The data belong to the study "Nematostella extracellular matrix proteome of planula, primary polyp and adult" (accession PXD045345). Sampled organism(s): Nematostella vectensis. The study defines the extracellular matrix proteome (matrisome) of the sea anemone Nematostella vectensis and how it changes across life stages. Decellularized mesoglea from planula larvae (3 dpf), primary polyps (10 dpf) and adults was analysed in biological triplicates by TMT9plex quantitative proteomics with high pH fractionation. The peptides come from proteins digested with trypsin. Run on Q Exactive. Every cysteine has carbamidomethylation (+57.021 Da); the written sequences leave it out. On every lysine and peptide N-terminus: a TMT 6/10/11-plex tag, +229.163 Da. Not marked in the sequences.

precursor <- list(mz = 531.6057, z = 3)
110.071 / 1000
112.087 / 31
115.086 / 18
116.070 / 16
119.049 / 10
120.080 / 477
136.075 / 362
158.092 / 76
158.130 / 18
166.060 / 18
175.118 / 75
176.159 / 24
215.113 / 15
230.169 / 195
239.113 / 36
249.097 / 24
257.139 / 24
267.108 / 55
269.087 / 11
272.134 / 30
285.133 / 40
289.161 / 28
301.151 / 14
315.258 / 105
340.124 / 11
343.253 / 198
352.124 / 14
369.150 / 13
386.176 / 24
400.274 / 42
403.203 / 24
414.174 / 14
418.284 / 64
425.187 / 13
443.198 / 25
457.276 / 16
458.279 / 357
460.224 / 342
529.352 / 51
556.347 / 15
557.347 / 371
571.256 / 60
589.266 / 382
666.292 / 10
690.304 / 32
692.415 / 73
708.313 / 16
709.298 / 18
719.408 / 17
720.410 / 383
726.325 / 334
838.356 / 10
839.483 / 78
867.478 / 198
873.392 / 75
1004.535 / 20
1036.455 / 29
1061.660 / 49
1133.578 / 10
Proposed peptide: IDVYFHEGNGGR (almost certain, 99%)
PTMs: only the fixed ones
Mass error: +0.4 ppm
Explained intensity: 93%
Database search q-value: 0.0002
From protein: Tubulin beta chain (NEMVEDRAFT_v1g196813, A7RGG3)
Precursor neutral mass: 1591.795 Da
Stretches of unproven order: none
Assignments:
110.071 / 1000 immonium H
112.087 / 31 immonium R-NH3
115.086 / 18 none
116.070 / 16 none
119.049 / 10 none
120.080 / 477 immonium F
136.075 / 362 immonium Y
158.092 / 76 y1-NH3
158.130 / 18 none
166.060 / 18 none
175.118 / 75 y1
176.159 / 24 none
215.113 / 15 y2-NH3
230.169 / 195 whole tag
239.113 / 36 internal HE-CO
249.097 / 24 internal HE-H2O
257.139 / 24 internal FH-CO
267.108 / 55 internal HE
269.087 / 11 none
272.134 / 30 y3-NH3
285.133 / 40 internal FH
289.161 / 28 y3
301.151 / 14 none
315.258 / 105 a1
340.124 / 11 none
343.253 / 198 b1
352.124 / 14 none
369.150 / 13 none
386.176 / 24 y4-NH3
400.274 / 42 none
403.203 / 24 y4
414.174 / 14 internal FHE
418.284 / 64 none
425.187 / 13 none
443.198 / 25 y5-NH3
457.276 / 16 none
458.279 / 357 b2
460.224 / 342 y5
529.352 / 51 a3
556.347 / 15 none
557.347 / 371 b3
571.256 / 60 y6-H2O
589.266 / 382 y6
666.292 / 10 none
690.304 / 32 none
692.415 / 73 a4
708.313 / 16 y7-H2O
709.298 / 18 y7-NH3
719.408 / 17 none
720.410 / 383 b4
726.325 / 334 y7
838.356 / 10 none
839.483 / 78 a5
867.478 / 198 b5
873.392 / 75 y8
1004.535 / 20 b6
1036.455 / 29 y9
1061.660 / 49 none
1133.578 / 10 b7